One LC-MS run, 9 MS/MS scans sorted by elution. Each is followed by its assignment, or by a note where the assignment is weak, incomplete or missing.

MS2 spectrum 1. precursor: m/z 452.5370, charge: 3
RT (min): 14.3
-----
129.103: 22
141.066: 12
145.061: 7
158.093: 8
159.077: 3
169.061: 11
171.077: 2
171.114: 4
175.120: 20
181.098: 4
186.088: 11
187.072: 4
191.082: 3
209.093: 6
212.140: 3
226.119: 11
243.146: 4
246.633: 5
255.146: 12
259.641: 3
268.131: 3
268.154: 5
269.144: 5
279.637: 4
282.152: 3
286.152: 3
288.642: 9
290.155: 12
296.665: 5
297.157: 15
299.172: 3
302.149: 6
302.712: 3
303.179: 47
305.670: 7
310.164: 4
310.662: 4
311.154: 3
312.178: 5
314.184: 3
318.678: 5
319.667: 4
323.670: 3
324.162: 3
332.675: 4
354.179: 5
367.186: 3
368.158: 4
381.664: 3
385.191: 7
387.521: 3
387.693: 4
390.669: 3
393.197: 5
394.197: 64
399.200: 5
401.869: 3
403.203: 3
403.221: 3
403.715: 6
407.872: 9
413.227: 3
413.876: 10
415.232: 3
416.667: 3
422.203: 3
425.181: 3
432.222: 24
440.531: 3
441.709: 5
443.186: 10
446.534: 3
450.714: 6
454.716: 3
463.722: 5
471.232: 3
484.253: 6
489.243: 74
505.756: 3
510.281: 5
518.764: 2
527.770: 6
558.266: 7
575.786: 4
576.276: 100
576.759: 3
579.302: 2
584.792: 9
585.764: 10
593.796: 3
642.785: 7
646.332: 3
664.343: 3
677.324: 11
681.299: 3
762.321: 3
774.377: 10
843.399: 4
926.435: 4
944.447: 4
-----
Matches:
1) ANKTS[Phospho]PTSGEGAR (99%)
Monoisotopic mass: 1354.5878 Da
Order taken from the database: G11-A12
Interpreted peaks: [(145.061, "internal SG"), (158.093, "a2"), (159.077, "internal GE-28"), (169.061, "b2-17"), (175.120, "y1"), (186.088, "b2"), (187.072, "internal GE"), (243.146, "internal NK"), (279.637, "y6-18^2"), (286.152, "y3-17"), (288.642, "y6^2"), (297.157, "b3-17"), (303.179, "y3"), (314.184, "b3"), (381.664, "b7-18^2"), (387.693, "y8^2"), (390.669, "b7^2"), (415.232, "b4"), (422.203, "y9-98^2"), (425.181, "b8-18^2"), (432.222, "y4"), (446.534, "precursor-18^3"), (471.232, "y5-18"), (484.253, "b5-98"), (489.243, "y5"), (558.266, "y6-18"), (576.276, "y6"), (576.759, "y11-18^2"), (585.764, "y11^2"), (593.796, "y12-98^2"), (642.785, "y12^2"), (677.324, "y7"), (762.321, "b7-18"), (774.377, "y8"), (843.399, "y9-98"), (944.447, "y10-98")]

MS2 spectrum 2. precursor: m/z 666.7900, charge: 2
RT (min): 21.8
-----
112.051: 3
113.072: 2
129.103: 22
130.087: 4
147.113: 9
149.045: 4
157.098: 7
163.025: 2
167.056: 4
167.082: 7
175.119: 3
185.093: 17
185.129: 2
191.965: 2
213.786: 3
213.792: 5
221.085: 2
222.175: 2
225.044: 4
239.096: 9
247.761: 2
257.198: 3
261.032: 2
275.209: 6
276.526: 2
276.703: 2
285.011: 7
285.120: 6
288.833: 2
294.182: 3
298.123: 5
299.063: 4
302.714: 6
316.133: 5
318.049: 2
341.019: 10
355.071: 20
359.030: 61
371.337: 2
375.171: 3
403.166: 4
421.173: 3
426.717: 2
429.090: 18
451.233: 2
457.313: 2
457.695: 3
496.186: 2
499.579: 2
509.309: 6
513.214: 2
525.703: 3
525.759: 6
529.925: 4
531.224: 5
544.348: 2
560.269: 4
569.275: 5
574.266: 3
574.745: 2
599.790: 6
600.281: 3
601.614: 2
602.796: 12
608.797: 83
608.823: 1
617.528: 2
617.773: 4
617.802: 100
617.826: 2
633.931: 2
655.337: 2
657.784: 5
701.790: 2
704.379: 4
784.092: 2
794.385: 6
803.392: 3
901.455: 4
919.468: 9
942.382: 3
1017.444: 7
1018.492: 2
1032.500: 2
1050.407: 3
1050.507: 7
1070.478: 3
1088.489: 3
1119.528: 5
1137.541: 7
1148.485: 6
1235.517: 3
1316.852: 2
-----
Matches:
1) PSMSQC[Carbamidomethyl]SS[Phospho]LKK (65%)
2) PSMSQC[Carbamidomethyl]S[Phospho]SLKK (35%)
The doubt is over which residue is modified.
Interpreted peaks (first sequence): [(129.103, "y1-18"), (130.087, "y1-17"), (147.113, "y1"), (157.098, "a2"), (167.082, "b2-18"), (185.093, "b2"), (257.198, "y2-18"), (275.209, "y2"), (298.123, "b3-18"), (316.133, "b3"), (375.171, "a4"), (403.166, "b4"), (457.313, "y4-98"), (513.214, "b5-18"), (525.759, "y9-98^2"), (531.224, "b5"), (544.348, "y5-98"), (569.275, "y10-98^2"), (574.745, "y9^2"), (617.802, "precursor-98^2"), (657.784, "precursor-18^2"), (704.379, "y6-98"), (919.468, "y8-98"), (1017.444, "y8"), (1050.507, "y9-98"), (1088.489, "b10-98"), (1137.541, "y10-98"), (1148.485, "y9"), (1235.517, "y10")]

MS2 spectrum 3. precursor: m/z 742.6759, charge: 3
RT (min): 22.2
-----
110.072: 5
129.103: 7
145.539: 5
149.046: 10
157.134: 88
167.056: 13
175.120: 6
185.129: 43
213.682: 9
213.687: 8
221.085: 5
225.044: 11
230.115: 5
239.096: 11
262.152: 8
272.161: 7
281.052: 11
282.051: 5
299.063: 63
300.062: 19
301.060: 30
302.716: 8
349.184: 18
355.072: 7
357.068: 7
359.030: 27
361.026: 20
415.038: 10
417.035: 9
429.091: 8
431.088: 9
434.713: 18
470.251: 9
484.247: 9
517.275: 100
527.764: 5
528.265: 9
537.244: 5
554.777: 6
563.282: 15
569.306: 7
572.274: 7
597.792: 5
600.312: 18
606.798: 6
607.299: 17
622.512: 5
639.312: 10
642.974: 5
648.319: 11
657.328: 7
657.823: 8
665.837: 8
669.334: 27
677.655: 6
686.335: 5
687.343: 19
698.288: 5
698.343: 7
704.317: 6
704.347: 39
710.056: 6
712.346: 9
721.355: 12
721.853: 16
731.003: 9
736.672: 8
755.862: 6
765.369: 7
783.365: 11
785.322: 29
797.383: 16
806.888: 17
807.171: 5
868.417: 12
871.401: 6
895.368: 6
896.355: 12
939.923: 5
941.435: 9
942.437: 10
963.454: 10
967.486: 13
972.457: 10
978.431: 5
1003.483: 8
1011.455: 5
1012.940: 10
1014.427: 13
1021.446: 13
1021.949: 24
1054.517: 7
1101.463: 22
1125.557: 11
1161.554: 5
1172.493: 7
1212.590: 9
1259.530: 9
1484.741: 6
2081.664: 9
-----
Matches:
1) AISSDKHEVSASTQST[Phospho]PASSR (98%)
Monoisotopic mass: 2224.9961 Da
Specificity: one end was not made by the enzyme
Order taken from the database: A1-I2, S4-E8, P17-A18
Interpreted peaks: [(110.072, "imm. H"), (157.134, "a2"), (175.120, "y1"), (185.129, "b2"), (230.115, "internal TQ"), (262.152, "y2"), (272.161, "b3"), (349.184, "y3"), (434.713, "b8^2"), (484.247, "b9^2"), (517.275, "y5"), (527.764, "b10^2"), (563.282, "b11^2"), (597.792, "b12-18^2"), (600.312, "y6-98"), (606.798, "b12^2"), (648.319, "b13-18^2"), (657.328, "b13^2"), (687.343, "y7-98"), (698.288, "y6"), (712.346, "b14-18^2"), (721.355, "b14^2"), (721.853, "b14^2+i"), (736.672, "precursor-18^3"), (755.862, "b15-18^2"), (785.322, "y7"), (868.417, "b8"), (895.368, "y8-18"), (896.355, "y8-17"), (967.486, "b9"), (972.457, "y19-98^2"), (1003.483, "y10-98"), (1012.940, "y19-17^2"), (1014.427, "y9"), (1021.446, "y19^2"), (1021.949, "y19^2+i"), (1054.517, "b10"), (1101.463, "y10"), (1125.557, "b11"), (1161.554, "y12-98"), (1172.493, "y11"), (1212.590, "b12"), (1259.530, "y12")]

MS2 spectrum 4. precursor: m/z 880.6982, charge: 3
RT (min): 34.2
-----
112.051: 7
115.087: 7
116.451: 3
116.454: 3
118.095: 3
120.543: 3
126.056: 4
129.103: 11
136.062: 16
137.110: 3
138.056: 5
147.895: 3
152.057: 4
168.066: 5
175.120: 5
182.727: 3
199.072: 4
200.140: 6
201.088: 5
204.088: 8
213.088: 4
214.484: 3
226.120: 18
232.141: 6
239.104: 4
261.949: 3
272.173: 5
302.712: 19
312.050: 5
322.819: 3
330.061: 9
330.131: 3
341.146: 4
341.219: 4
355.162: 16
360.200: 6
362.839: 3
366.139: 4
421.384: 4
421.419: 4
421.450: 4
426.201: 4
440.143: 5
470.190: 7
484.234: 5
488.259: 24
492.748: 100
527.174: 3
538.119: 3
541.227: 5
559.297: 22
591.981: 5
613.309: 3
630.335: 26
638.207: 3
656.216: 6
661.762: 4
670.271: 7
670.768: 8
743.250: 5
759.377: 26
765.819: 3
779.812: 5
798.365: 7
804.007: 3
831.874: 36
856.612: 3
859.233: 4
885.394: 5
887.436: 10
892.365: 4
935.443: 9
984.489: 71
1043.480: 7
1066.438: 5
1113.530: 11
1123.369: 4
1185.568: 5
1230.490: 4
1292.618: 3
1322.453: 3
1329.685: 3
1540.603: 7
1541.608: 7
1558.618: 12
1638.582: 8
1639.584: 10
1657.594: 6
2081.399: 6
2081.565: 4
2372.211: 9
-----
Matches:
1) ES[Phospho]GSDSESKPDQEAEPQEAAGAQGR (50%)
2) ESGS[Phospho]DSESKPDQEAEPQEAAGAQGR (40%)
The doubt is over which residue is modified.
Interpreted peaks (first sequence): [(175.120, "y1"), (199.072, "b2-98"), (201.088, "internal EA"), (213.088, "internal PD"), (226.120, "internal PQ"), (232.141, "y2"), (330.131, "internal EAE"), (341.146, "internal PDQ"), (355.162, "internal EPQ"), (360.200, "y3"), (426.201, "internal AEPQ"), (470.190, "internal PDQE"), (484.234, "y10-17^2"), (488.259, "y5"), (492.748, "y10^2"), (538.119, "b5-18"), (541.227, "internal PDQEA"), (559.297, "y6"), (613.309, "y7-17"), (630.335, "y7"), (670.271, "internal PDQEAE"), (759.377, "y8"), (779.812, "b15-98^2"), (859.233, "b8"), (887.436, "y9"), (892.365, "b17-98^2"), (984.489, "y10"), (1113.530, "y11"), (1558.618, "b15-98"), (1638.582, "b15-18"), (1639.584, "b15-17")]

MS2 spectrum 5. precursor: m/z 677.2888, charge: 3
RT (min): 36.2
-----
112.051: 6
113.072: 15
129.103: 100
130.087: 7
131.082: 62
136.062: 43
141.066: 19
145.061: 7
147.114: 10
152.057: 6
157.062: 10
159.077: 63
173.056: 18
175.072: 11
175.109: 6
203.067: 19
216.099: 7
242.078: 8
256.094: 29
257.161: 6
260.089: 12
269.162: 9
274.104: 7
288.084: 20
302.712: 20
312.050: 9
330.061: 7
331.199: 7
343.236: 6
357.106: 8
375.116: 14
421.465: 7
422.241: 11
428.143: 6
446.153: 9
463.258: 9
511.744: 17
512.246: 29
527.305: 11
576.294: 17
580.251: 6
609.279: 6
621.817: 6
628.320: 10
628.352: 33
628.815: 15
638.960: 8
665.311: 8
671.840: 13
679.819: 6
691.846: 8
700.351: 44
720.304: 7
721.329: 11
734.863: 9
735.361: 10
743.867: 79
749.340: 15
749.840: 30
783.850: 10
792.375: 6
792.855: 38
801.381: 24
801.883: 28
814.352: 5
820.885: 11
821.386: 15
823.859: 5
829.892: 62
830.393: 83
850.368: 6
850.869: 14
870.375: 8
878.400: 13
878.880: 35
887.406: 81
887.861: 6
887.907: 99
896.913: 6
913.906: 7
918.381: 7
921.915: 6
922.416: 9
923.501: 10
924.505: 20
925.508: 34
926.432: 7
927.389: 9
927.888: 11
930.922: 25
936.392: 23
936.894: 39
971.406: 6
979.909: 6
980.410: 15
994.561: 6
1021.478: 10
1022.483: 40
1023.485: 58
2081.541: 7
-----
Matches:
1) ASDGDSGTC[Carbamidomethyl]SPLRHS[Phospho]FQK (85%)
2) ASDGDSGTC[Carbamidomethyl]S[Phospho]PLRHSFQK (15%)
The doubt is over which residue is modified.
Monoisotopic mass: 2028.8361 Da
Specificity: one end was not made by the enzyme
Order taken from the database: G7-S15, F16-Q17
Interpreted peaks (first sequence): [(129.103, "y1-18"), (130.087, "y1-17"), (131.082, "a2"), (141.066, "b2-18"), (147.114, "y1"), (159.077, "b2"), (242.078, "internal SDG-18"), (256.094, "b3-18"), (257.161, "y2-18"), (260.089, "internal SDG"), (274.104, "b3"), (288.084, "internal DGD"), (375.116, "internal SDGD"), (422.241, "y3"), (428.143, "b5-18"), (446.153, "b5"), (628.320, "y5-98"), (671.840, "y11-98^2"), (700.351, "y12-98^2"), (743.867, "y13-98^2"), (749.340, "y12^2"), (783.850, "y13-18^2"), (792.855, "y13^2"), (801.381, "y14-98^2"), (801.883, "y14-98^2+i"), (829.892, "y15-98^2"), (830.393, "y15-98^2+i"), (850.368, "y14^2"), (870.375, "y15-17^2"), (878.880, "y15^2"), (887.406, "y16-98^2"), (887.907, "y16-98^2+i"), (927.389, "y16-18^2"), (927.888, "y16-17^2"), (930.922, "y17-98^2"), (936.392, "y16^2"), (936.894, "y16^2+i"), (979.909, "y17^2"), (994.561, "y8-98")]

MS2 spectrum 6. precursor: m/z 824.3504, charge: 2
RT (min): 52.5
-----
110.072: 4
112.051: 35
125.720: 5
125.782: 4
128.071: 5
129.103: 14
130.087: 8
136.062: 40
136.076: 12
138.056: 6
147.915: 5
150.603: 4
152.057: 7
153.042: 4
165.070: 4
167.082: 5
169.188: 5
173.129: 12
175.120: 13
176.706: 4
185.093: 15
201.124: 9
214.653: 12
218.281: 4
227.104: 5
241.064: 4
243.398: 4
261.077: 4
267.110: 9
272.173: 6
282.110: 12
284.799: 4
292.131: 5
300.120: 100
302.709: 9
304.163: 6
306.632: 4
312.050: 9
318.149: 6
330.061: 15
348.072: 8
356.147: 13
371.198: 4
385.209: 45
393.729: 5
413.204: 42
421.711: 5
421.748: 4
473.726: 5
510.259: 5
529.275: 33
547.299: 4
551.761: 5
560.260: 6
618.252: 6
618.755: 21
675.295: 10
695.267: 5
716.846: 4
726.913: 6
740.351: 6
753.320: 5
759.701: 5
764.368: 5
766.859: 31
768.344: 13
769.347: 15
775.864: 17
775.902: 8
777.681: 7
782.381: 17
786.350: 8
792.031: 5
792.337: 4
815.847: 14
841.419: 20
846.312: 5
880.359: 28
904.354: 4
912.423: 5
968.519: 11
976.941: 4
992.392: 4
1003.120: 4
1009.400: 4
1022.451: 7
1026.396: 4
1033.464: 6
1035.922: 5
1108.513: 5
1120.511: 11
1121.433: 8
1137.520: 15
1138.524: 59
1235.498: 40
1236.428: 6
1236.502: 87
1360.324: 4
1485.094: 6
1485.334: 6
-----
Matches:
1) PSDLPEEPSS[Phospho]PQER (80%)
2) PSDLPEEPS[Phospho]SPQER (15%)
The doubt is over which residue is modified.
Interpreted peaks (first sequence): [(167.082, "b2-18"), (175.120, "y1"), (185.093, "b2"), (282.110, "b3-18"), (300.120, "b3"), (304.163, "y2"), (356.147, "internal PEE"), (385.209, "a4"), (413.204, "b4"), (510.259, "b5"), (529.275, "y4"), (618.252, "y10^2"), (740.351, "a7"), (768.344, "b7"), (782.381, "y7-98"), (880.359, "y7"), (1009.400, "y8"), (1137.520, "y10-98"), (1235.498, "y10")]

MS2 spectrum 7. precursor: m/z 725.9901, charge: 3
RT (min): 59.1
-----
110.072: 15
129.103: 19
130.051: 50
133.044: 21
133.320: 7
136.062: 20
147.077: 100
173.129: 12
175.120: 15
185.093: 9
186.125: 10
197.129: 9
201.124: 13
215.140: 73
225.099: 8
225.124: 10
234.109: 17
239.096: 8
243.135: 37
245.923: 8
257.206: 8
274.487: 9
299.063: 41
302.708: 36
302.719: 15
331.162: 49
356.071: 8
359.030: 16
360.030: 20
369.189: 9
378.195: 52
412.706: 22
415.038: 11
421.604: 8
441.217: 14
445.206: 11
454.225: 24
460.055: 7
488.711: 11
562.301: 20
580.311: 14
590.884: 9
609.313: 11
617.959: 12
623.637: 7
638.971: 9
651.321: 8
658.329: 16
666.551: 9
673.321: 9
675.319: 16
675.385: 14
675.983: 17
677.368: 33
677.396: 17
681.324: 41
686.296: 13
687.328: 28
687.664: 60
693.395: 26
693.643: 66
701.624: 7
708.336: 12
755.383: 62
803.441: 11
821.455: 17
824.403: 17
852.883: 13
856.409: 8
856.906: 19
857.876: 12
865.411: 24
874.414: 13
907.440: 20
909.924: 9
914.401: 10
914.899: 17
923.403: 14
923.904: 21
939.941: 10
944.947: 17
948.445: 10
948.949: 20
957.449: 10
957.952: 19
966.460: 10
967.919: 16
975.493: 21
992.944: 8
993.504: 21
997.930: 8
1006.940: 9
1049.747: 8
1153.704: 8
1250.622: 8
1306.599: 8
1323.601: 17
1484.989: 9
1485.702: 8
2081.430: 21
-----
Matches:
1) EILSHLQGDC[Carbamidomethyl]TS[Phospho]PGRNPSQ (98%)
Monoisotopic mass: 2174.9416 Da
Specificity: one end was not made by the enzyme
Order taken from the database: E1-I2, L3-H5, G8-D9, C10-S12, G14-R15
Interpreted peaks: [(110.072, "imm. H"), (130.051, "y1-17"), (133.044, "imm. C(cam)"), (147.077, "y1"), (173.129, "internal LS-28"), (185.093, "internal PS"), (201.124, "internal LS"), (215.140, "a2"), (225.099, "internal SH"), (225.124, "b2-18"), (234.109, "y2"), (243.135, "b2"), (331.162, "y3"), (369.189, "y7-18^2"), (378.195, "y7^2"), (412.706, "y8-98^2"), (445.206, "y4"), (562.301, "b5-18"), (580.311, "b5"), (609.313, "internal PGRNPS"), (658.329, "y6"), (675.385, "b6-18"), (693.395, "b6"), (755.383, "y7"), (803.441, "b7-18"), (821.455, "b7"), (824.403, "y8-98"), (857.876, "b15-17^2"), (874.414, "b16-98^2"), (914.401, "b16-18^2"), (914.899, "b16-17^2"), (923.403, "b16^2"), (923.904, "b16^2+i"), (966.460, "b18-98^2"), (975.493, "b9-18"), (993.504, "b9"), (1006.940, "b18-17^2"), (1323.601, "b12-98")]

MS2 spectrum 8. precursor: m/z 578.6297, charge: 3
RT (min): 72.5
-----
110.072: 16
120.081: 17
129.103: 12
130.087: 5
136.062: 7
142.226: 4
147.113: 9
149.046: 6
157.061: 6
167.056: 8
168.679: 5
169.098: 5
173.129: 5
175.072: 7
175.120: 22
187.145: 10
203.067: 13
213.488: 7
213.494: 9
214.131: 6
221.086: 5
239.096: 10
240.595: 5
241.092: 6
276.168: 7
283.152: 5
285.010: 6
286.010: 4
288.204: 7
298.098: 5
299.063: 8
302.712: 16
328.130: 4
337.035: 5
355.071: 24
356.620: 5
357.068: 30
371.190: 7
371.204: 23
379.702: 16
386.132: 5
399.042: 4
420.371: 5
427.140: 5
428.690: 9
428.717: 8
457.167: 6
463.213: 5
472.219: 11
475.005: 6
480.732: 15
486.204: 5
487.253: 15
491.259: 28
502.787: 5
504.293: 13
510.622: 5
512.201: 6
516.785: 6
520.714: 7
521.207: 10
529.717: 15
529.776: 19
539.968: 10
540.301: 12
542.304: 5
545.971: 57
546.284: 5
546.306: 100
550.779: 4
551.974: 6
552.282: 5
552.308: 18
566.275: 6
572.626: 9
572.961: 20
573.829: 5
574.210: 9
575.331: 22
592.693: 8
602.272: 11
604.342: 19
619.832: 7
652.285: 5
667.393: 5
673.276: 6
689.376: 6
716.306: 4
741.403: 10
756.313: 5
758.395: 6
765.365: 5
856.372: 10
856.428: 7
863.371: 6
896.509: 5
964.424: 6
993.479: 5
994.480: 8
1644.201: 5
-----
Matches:
1) RGS[Phospho]GTLLLDHISQTR (75%)
2) RGSGT[Phospho]LLLDHISQTR (25%)
The doubt is over which residue is modified.
Interpreted peaks (first sequence): [(110.072, "imm. H"), (175.120, "y1"), (214.131, "b2"), (276.168, "y2"), (283.152, "b3-98"), (371.204, "y6^2"), (428.717, "y7^2"), (491.259, "y4"), (516.785, "b10-98^2"), (545.971, "precursor-98^3"), (546.306, "precursor-98^3+i"), (572.626, "precursor-18^3"), (604.342, "y5"), (652.285, "b6"), (667.393, "b7-98"), (741.403, "y6"), (765.365, "b7"), (856.428, "y7"), (993.479, "b9")]

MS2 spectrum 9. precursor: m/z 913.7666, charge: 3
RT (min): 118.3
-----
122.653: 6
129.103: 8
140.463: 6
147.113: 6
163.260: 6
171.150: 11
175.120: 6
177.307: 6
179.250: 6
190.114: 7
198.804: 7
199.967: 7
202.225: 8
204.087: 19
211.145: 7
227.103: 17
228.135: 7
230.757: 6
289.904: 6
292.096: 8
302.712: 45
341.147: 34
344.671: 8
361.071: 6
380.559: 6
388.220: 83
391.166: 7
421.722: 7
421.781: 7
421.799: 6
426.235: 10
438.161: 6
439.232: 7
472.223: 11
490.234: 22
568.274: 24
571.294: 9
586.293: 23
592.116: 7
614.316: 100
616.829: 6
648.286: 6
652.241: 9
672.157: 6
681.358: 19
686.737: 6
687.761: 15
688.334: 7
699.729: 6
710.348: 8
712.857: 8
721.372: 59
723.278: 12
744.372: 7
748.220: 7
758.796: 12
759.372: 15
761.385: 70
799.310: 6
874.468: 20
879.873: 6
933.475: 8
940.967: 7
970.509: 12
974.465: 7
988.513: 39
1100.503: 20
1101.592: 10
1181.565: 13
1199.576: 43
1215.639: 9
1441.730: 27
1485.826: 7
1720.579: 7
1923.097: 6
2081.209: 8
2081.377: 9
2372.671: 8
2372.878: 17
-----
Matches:
1) VVGSM[Oxidation]PTAGSAGS[Phospho]VPENLNLFPEPGSK isolated at M+1 (85%)
2) VVGSM[Oxidation]PTAGS[Phospho]AGSVPENLNLFPEPGSK isolated at M+1 (10%)
The doubt is over which residue is modified.
Monoisotopic mass: 2737.2670 Da
Order taken from the database: V1-M5, P6-T7, G9-A11, G12-V14, P15-E16, P22-E23, P24-S26
Interpreted peaks (first sequence): [(129.103, "y1-18"), (147.113, "y1"), (171.150, "a2"), (227.103, "internal PE"), (228.135, "internal NL"), (292.096, "internal GSM[Oxidation]"), (341.147, "internal PEN"), (388.220, "y4"), (391.166, "internal VGSM[Oxidation]"), (426.235, "b5-64"), (472.223, "b5-18"), (490.234, "b5"), (568.274, "internal PENLN"), (614.316, "y6"), (681.358, "internal PENLNL"), (688.334, "b7"), (712.857, "y13-17^2"), (721.372, "y13^2"), (759.372, "b8"), (761.385, "y7"), (874.468, "y8"), (970.509, "y9-18"), (974.465, "b11"), (988.513, "y9"), (1100.503, "b13-98"), (1101.592, "y10"), (1199.576, "b14-98"), (1215.639, "y11"), (1441.730, "y13")]

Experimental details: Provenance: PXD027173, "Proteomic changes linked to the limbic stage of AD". Origin (species): Homo sapiens. Postmortem brain regions affected in the limbic stage of Alzheimer's disease (Braak III-IV) were compared with control brains by global proteomics, acetylation stoichiometry and phosphoproteomics. The regions are total hippocampus, CA1, entorhinal cortex and perirhinal cortex. Only 7 runs are deposited here, all from Alzheimer's disease tissue, mostly phosphoproteome runs. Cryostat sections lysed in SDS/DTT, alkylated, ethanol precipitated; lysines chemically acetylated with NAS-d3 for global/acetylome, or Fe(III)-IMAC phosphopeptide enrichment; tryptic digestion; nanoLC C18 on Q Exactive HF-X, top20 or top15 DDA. Sample conditions: material: brain tissue, perirhinal cortex; clinical group: Alzheimer's disease (Braak stage III-IV); extract: Fe(III)-IMAC phosphopeptide enrichment. Protein digestion was performed with trypsin. Fragmentation by HCD.